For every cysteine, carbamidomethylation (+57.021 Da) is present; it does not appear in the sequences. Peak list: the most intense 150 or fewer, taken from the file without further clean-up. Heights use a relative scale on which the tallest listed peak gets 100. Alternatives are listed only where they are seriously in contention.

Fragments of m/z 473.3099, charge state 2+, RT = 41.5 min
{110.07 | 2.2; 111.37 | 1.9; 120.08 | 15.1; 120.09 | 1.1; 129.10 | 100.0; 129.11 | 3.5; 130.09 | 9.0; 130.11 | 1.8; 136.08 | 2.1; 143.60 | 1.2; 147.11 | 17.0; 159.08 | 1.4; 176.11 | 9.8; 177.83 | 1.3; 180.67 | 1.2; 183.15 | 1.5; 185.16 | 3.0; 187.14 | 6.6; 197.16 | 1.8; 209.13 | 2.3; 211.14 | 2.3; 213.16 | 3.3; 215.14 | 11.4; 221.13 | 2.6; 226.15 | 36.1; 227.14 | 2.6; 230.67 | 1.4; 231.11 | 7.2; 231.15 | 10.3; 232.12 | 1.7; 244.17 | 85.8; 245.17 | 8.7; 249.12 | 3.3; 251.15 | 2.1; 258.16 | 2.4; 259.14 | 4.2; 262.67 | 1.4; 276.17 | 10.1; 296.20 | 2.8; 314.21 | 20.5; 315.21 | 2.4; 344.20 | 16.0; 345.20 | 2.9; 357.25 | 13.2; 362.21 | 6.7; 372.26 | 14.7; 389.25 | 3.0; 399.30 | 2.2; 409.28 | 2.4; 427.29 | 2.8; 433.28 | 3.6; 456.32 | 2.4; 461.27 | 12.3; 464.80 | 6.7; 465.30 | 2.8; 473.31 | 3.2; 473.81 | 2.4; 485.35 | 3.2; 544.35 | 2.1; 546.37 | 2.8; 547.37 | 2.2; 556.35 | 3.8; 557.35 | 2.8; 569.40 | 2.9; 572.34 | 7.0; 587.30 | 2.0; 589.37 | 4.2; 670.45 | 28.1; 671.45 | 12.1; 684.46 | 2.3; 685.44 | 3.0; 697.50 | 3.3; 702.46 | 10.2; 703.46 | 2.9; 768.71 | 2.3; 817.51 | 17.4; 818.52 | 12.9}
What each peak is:
y1+ +K	147.11
y2+ +P	244.17
y3+ +L	357.25
y4+ +V	456.32
y5+ +L	569.40
y6+ +T	670.45
y7+ +F	817.51
b2+ +KF	276.17
b5+ +TLV	589.37
b6+ +L	702.46
y1-H2O+	129.10
y1-NH3+	130.09
y2-H2O+	226.15
y2-NH3+	227.14
b2-H2O+	258.16
b2-NH3+	259.14
b5-NH3+	572.34
b6-NH3+	685.44
parent-NH3++	464.80
LP-CO internal	183.15
LV-CO internal	185.16
TL-CO internal	187.14
LP internal	211.14
LV internal	213.16
TL internal	215.14
FT-CO internal	221.13
FT-H2O internal	231.11
FT internal	249.12
TLV-H2O internal	296.20
TLV internal	314.21
FTL-H2O internal	344.20
FTL internal	362.21
TLVL internal	427.29
FTLV internal	461.27
imm. F	120.08
y1-H2O+ iso1	130.11
FT-H2O internal iso1	232.12
y2+ iso1	245.17
TLV internal iso1	315.21
FTL-H2O internal iso1	345.20
parent-NH3++ iso1	465.30
y6+ iso1	671.45
b6+ iso1	703.46
y7+ iso1	818.52
Interpretation: KFTLVLPK, 0.99
Elemental formula: C47H80N10O10
Bonds covered: 7 of 7
Source protein: Signal-transducing adaptor protein 1 (STAP1, Q9ULZ2)
Position in protein: 89-96
Protein's organism: Homo sapiens
Precursor neutral mass: 944.605 Da
Order not fixed by the main ion series: none

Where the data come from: Origin (species): Homo sapiens. MS/MS fragmentation: HCD.